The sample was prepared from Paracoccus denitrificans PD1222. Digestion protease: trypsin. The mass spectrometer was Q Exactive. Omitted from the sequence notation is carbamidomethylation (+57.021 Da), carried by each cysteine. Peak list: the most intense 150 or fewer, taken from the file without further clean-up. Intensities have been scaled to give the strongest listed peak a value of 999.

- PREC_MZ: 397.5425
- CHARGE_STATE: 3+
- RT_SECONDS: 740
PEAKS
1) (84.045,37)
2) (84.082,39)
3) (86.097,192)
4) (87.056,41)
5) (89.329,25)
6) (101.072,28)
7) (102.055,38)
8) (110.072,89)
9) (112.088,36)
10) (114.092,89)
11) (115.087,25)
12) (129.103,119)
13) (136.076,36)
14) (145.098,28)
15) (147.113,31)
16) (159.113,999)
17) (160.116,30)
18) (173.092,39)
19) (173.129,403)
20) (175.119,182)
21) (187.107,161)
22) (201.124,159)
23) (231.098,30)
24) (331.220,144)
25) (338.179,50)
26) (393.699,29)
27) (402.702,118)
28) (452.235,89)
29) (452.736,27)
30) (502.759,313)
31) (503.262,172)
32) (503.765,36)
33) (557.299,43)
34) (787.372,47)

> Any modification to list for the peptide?
No modifications to list.

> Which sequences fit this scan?
SVTVETGADRR (almost certain, 99%)

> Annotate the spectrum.
y1 (175.119) | y2 (331.220) | y6^2+ (338.179) | y7^2+ (402.702) | y8^2+ (452.235) | y9^2+ (502.759) | b2 (187.107) | y7-NH3 (787.372) | y7-H2O^2+ (393.699) | a2 (159.113) | internal-VT-CO (173.129) | internal-VT (201.124) | internal-ET (231.098) | immonium E-H2O (84.045) | immonium E (102.055) | immonium R-NH3 (112.088) | a2 iso1 (160.116) | y8^2+ iso1 (452.736) | y9^2+ iso1 (503.262) | y9^2+ iso2 (503.765)

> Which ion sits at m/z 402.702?
At m/z 402.702: y7^2+, corresponding to the last 7 residues (ETGADRR), charge 2+.